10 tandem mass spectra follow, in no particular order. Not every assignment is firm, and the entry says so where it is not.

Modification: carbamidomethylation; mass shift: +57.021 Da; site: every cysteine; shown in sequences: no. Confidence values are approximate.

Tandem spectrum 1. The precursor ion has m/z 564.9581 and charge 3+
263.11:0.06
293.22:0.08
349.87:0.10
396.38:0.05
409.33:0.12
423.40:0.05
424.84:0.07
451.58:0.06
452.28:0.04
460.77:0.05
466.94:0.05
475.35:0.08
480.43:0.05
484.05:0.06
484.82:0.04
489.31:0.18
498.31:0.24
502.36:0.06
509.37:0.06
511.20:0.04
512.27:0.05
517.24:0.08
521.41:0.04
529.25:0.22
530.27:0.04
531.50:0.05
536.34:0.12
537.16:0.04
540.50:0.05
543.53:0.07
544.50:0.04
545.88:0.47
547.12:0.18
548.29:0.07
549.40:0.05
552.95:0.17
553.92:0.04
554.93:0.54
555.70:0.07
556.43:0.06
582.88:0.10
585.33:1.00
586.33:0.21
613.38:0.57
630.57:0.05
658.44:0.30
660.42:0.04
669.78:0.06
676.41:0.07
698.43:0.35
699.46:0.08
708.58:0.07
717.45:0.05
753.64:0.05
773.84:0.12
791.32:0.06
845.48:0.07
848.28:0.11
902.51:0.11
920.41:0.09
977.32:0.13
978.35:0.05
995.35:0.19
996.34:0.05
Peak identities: 585.33 -> y5 | 698.43 -> y6 | 349.87 -> y6²⁺ | 845.48 -> y7 | 902.51 -> y8 | 509.37 -> y9²⁺ | 582.88 -> y10²⁺ | 529.25 -> b6 | 676.41 -> b7 | 791.32 -> b8 | 848.28 -> b9 | 995.35 -> b10 | 498.31 -> b10²⁺ | 554.93 -> b11²⁺ | 511.20 -> b6-H2O | 977.32 -> b10-H2O | 489.31 -> b10-H2O²⁺ | 545.88 -> b11-H2O²⁺ | 773.84 -> b15²⁺ or y15-H2O²⁺ | 530.27 -> b6 isotope | 586.33 -> y5 isotope | 699.46 -> y6 isotope | 996.34 -> b10 isotope
Best match: QGGSAQFDGFIPDLLK
Confidence: high
Lower-ranked matches: none
Measured neutral mass: 1691.852 Da

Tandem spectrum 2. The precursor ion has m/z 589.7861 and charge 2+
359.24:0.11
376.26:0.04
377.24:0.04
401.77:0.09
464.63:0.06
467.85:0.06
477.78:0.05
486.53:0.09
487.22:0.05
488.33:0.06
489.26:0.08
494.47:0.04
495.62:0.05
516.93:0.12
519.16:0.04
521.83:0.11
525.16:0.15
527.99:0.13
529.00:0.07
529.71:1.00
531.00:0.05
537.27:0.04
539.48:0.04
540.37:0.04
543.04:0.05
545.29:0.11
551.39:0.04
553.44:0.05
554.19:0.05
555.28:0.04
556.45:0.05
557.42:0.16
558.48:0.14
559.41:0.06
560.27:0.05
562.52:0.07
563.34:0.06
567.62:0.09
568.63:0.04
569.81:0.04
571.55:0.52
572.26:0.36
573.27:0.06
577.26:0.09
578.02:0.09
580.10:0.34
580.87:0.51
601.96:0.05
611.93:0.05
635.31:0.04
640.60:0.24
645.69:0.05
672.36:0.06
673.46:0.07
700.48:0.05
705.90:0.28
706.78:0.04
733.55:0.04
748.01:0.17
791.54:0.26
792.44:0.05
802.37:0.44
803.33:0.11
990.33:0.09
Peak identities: 376.26 -> y3 | 489.26 -> y4 | 802.37 -> y7 | 401.77 -> y7²⁺ | 990.33 -> y9 | 672.36 -> b7-H2O | 359.24 -> b4-H2O or y3-NH3 | 580.87 -> precursor-H2O²⁺
Best match: TSSTPSELSNR
Confidence: very high
Lower-ranked matches: none
Measured neutral mass: 1177.558 Da

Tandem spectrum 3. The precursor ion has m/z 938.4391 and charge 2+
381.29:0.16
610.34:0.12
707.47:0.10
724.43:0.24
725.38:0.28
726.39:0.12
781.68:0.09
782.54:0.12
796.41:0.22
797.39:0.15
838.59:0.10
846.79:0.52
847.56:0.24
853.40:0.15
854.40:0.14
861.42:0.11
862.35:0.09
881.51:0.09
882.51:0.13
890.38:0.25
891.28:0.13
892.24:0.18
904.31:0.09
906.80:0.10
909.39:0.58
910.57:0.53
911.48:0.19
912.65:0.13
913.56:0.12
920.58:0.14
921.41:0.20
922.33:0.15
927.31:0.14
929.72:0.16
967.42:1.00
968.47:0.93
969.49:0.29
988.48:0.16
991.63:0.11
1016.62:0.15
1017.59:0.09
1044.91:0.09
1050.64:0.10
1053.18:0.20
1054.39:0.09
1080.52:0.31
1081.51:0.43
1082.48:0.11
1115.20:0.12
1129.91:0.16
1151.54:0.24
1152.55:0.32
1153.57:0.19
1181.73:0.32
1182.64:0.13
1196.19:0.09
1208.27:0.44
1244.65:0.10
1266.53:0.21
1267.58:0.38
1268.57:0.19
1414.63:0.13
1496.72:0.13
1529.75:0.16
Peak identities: 381.29 -> y3 | 724.43 -> y6 | 853.40 -> y7 | 967.42 -> y8 | 1080.52 -> y9 | 1151.54 -> y10 | 1266.53 -> y11 | 846.79 -> y14²⁺ | 610.34 -> b5 | 725.38 -> b6 | 796.41 -> b7 | 909.39 -> b8 | 1152.55 -> b10 | 1267.58 -> b11 | 707.47 -> y12²⁺ or b6-H2O | 929.72 -> precursor-H2O²⁺ | 726.39 -> b6 isotope | 1153.57 -> b10 isotope | 1268.57 -> b11 isotope
Best match: ALYDFDAINEDDLSFK
Confidence: very high
Lower-ranked matches: none
Measured neutral mass: 1874.864 Da

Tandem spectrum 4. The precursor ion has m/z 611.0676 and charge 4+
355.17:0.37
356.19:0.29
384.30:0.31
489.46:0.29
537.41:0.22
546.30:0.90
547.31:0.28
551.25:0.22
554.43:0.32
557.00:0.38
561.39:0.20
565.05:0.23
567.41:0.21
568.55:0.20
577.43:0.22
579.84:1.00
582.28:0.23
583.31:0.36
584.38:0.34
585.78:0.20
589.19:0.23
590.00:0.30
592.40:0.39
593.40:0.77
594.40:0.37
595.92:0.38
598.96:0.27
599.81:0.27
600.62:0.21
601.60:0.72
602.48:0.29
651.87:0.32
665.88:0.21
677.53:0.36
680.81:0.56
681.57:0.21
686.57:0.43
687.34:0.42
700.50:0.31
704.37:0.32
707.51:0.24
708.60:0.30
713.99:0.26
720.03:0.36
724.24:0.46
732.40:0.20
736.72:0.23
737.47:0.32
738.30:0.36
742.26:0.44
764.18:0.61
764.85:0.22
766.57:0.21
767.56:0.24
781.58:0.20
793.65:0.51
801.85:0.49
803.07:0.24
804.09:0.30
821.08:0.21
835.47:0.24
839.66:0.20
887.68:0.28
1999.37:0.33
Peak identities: 489.46 -> y4 | 546.30 -> y5 | 677.53 -> y6 | 764.18 -> y7 | 835.47 -> y8 | 738.30 -> y14²⁺ | 384.30 -> b4 | 724.24 -> b7 | 804.09 -> b15²⁺ | 839.66 -> b16²⁺ | 595.92 -> b11-H2O²⁺ | 547.31 -> y5 isotope
Best match: ANVVGPWIENQLDAVASMGIQTK
Confidence: high
Lower-ranked matches: none
Measured neutral mass: 2440.241 Da

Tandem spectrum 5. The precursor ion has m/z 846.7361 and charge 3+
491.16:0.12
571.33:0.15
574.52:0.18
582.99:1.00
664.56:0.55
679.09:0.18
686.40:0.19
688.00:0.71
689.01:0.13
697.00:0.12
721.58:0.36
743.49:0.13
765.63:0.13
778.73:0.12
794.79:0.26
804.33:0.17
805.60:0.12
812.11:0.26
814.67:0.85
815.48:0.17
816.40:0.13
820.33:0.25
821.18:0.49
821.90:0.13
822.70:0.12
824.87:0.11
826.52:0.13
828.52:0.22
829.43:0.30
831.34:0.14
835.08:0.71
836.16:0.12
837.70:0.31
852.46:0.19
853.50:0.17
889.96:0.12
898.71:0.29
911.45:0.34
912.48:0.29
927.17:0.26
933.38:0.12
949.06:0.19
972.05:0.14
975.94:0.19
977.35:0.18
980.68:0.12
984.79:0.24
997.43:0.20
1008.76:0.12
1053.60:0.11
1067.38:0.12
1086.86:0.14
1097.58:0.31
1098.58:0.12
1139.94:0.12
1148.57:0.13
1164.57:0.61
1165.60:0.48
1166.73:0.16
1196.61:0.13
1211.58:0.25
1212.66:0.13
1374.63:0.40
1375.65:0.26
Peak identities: 852.46 -> y7 | 1067.38 -> y9 | 1164.57 -> y10 | 582.99 -> y10²⁺ | 664.56 -> y11²⁺ | 721.58 -> y12²⁺ | 814.67 -> y13²⁺ | 898.71 -> y15²⁺ | 927.17 -> y16²⁺ | 984.79 -> y17²⁺ | 571.33 -> b5 | 686.40 -> b6 | 743.49 -> b7 | 911.45 -> b9 | 1097.58 -> b10 | 1211.58 -> b11 | 1374.63 -> b12 | 688.00 -> b12²⁺ | 1139.94 -> b20²⁺ | 1196.61 -> b21²⁺ | 835.08 -> b15-H2O²⁺ | 1098.58 -> b10 isotope | 1165.60 -> y10 isotope | 1212.66 -> b11 isotope | 1375.65 -> b12 isotope
Best match: IIDTQDGPAWNYPSQPYTCAIK
Confidence: very high
Lower-ranked matches: none
Measured neutral mass: 2537.186 Da

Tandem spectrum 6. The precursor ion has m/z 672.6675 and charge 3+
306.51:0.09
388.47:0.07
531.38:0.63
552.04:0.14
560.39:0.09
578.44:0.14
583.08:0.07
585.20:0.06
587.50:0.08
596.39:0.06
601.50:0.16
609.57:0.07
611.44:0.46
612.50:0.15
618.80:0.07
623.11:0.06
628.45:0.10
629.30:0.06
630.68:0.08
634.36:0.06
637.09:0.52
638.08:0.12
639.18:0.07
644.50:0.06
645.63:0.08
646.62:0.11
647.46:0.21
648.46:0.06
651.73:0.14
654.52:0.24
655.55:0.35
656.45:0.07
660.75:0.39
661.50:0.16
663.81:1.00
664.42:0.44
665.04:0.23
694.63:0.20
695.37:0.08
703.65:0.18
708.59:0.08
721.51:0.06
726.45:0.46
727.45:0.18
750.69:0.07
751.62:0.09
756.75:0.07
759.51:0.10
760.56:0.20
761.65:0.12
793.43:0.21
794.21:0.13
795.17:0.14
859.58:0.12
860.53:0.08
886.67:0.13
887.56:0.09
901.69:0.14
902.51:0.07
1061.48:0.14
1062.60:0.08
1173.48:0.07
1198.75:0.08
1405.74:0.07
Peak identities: 611.44 -> y6 | 306.51 -> y6²⁺ | 726.45 -> y7 | 651.73 -> y13²⁺ | 708.59 -> y14²⁺ | 596.39 -> b12²⁺ | 1405.74 -> b14 | 703.65 -> b14²⁺ | 587.50 -> b12-H2O²⁺ | 637.09 -> b13-H2O²⁺ | 694.63 -> b14-H2O²⁺ | 612.50 -> y6 isotope | 727.45 -> y7 isotope
Best match: SEGTILNTNSSSVDPPAAQK
Confidence: low
Lower-ranked matches: none
Measured neutral mass: 2014.981 Da

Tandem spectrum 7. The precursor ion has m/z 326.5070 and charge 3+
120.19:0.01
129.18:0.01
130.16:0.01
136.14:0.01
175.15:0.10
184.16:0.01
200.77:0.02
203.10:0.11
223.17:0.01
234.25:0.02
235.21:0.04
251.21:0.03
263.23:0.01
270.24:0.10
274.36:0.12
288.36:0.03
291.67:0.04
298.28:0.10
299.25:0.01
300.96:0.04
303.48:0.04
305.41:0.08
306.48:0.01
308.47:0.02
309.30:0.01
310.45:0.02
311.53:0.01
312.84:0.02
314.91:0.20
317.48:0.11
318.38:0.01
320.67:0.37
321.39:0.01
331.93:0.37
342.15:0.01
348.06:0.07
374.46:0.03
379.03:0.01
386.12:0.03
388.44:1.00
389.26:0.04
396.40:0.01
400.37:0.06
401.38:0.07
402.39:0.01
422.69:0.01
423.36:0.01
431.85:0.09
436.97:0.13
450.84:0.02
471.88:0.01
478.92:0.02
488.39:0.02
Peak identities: 175.15 -> y1 | 400.37 -> y3 | 274.36 -> y4²⁺ | 331.93 -> y5²⁺ | 388.44 -> y6²⁺ | 431.85 -> y7²⁺ | 203.10 -> b2 | 298.28 -> b3-H2O | 320.67 -> precursor-H2O³⁺
Best match: DSLDFPKR
Confidence: very high
Lower-ranked matches: none
Measured neutral mass: 976.499 Da

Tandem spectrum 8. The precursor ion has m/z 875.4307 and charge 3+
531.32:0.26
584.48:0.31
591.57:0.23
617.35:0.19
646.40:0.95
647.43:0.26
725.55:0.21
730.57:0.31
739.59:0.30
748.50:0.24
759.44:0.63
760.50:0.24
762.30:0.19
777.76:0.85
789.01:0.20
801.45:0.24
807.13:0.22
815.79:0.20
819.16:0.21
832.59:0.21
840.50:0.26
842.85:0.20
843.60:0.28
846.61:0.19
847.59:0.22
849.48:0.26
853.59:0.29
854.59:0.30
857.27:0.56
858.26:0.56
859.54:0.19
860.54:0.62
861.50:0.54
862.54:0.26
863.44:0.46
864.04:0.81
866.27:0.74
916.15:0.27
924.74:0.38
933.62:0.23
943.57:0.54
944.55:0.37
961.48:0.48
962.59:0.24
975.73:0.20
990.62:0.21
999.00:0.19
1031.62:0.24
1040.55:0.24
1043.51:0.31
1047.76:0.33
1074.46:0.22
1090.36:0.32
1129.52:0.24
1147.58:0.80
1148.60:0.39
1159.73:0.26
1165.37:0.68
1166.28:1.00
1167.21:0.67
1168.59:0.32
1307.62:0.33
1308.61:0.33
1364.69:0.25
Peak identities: 531.32 -> y4 | 646.40 -> y5 | 759.44 -> y6 | 860.54 -> y7 | 961.48 -> y8 | 1147.58 -> y10 | 748.50 -> b6 | 1364.69 -> b12 | 739.59 -> b13²⁺ | 832.59 -> b15²⁺ | 933.62 -> b17²⁺ | 1047.76 -> b19²⁺ | 1168.59 -> b21²⁺ | 617.35 -> b5-H2O | 1159.73 -> b21-H2O²⁺ | 647.43 -> y5 isotope | 760.50 -> y6 isotope | 962.59 -> y8 isotope | 1148.60 -> y10 isotope
Best match: IKDYDIISSDDVIGETTIDLENR
Confidence: high
Lower-ranked matches: none
Measured neutral mass: 2623.270 Da

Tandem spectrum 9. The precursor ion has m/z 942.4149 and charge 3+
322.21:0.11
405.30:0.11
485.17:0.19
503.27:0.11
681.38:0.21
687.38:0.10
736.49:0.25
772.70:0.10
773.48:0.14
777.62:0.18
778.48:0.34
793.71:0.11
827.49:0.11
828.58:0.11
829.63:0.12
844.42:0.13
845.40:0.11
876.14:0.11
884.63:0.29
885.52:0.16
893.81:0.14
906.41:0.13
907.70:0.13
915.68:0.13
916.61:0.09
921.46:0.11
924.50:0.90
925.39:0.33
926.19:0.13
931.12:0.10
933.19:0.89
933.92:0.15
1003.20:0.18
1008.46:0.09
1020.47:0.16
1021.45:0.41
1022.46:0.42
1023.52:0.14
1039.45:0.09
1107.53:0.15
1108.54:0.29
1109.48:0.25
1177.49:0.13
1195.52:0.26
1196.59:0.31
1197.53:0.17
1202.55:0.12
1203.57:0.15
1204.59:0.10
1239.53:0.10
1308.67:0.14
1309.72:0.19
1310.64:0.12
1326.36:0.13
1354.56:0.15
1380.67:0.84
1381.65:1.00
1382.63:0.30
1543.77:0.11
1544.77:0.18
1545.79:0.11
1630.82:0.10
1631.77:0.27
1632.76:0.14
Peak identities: 773.48 -> y7 | 844.42 -> y8 | 736.49 -> y14²⁺ | 829.63 -> y16²⁺ | 893.81 -> y17²⁺ | 1039.45 -> b8 | 1239.53 -> b10 | 1354.56 -> b11 | 1326.36 -> b24²⁺ | 1021.45 -> b8-H2O | 1203.57 -> b22-H2O²⁺
Best match: EWEGLCTYEADPSNTDIANDAANIR
Confidence: high
Lower-ranked matches: none
Measured neutral mass: 2824.223 Da

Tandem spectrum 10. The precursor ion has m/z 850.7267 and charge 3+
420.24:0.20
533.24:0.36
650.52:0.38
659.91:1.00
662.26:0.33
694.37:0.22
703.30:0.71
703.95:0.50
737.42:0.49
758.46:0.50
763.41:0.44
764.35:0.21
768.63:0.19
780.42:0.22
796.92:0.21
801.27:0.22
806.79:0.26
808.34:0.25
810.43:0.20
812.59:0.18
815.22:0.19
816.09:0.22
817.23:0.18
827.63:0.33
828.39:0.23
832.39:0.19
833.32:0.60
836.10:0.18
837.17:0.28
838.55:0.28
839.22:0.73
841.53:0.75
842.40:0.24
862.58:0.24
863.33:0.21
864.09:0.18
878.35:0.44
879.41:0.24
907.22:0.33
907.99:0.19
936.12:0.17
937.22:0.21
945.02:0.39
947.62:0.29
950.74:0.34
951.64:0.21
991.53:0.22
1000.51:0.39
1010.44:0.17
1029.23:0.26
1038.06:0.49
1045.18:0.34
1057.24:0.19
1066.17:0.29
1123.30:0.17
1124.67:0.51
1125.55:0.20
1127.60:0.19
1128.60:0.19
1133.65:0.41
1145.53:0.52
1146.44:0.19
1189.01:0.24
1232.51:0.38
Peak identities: 420.24 -> y3 | 533.24 -> y4 | 662.26 -> y5 | 763.41 -> y6 | 878.35 -> y7 | 991.53 -> y8 | 659.91 -> y11²⁺ | 703.30 -> y12²⁺ | 947.62 -> y16²⁺ | 1133.65 -> y20²⁺ | 1145.53 -> b11 | 1232.51 -> b12 | 780.42 -> b15²⁺ | 837.17 -> b16²⁺ | 945.02 -> b18²⁺ | 1066.17 -> b20²⁺ | 1123.30 -> b21²⁺ | 1189.01 -> b22²⁺ | 694.37 -> y12-H2O²⁺ | 810.43 -> b9-H2O | 936.12 -> b18-H2O²⁺ | 1000.51 -> b19-H2O²⁺ | 764.35 -> y6 isotope | 879.41 -> y7 isotope | 1146.44 -> b11 isotope
Best match: NGITGTLGNWMSPDDLDTELNMR
Confidence: very high
Lower-ranked matches: none
Measured neutral mass: 2549.158 Da

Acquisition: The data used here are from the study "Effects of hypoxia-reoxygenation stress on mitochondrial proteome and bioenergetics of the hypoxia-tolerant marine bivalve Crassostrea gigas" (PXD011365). The sample originates from Magallana gigas. Digestion: trypsin. Low-resolution MS/MS; allow 0.5 m/z on fragment masses.